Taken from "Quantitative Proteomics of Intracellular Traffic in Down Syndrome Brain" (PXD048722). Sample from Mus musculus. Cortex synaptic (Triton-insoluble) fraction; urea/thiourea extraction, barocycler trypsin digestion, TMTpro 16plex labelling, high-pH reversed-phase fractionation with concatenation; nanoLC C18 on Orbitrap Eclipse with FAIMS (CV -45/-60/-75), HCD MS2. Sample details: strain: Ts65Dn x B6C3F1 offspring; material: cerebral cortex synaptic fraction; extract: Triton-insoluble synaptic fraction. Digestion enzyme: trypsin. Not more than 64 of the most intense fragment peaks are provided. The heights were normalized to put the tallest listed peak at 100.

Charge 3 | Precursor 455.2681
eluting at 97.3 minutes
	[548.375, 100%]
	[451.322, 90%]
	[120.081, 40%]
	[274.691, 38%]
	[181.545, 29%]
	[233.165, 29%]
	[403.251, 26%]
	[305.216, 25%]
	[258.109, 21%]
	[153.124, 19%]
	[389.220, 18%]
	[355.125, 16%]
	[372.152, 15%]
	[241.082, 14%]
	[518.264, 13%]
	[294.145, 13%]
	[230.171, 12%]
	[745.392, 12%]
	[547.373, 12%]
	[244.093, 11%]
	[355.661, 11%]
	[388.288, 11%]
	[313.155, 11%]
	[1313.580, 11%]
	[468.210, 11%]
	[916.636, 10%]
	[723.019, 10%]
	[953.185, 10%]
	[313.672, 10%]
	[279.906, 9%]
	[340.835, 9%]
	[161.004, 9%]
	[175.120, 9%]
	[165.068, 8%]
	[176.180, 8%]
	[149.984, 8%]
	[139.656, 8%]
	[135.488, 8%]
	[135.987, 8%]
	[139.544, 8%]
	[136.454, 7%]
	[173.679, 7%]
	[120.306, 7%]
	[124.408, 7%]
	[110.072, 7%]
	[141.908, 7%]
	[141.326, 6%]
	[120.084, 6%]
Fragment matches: F immonium at 120.081 | a(2) at 233.165 | int. EN at 244.093 | int. QE at 258.109 | y(2)²⁺ at 274.691 | tag ion at 305.216 | int. QEN at 372.152 | b(3) at 389.220 | y(1) at 451.322 | b(4) at 518.264 | y(2) at 548.375 | b(6) at 745.392
First choice: FLQENLAPK(+304.21), 0.98
PTMs: a TMTpro tag on K9
Chemical formula: C57[13C]7H103N13[15N]2O17
Precursor mass error: -0.5 ppm
Intensity explained: 52%
Cleavages seen: 5 of 8
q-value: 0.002
Protein: Isovaleryl-CoA dehydrogenase, mitochondrial (Ivd, Q9JHI5)
Residues: 57-65
Protein's organism: Mus musculus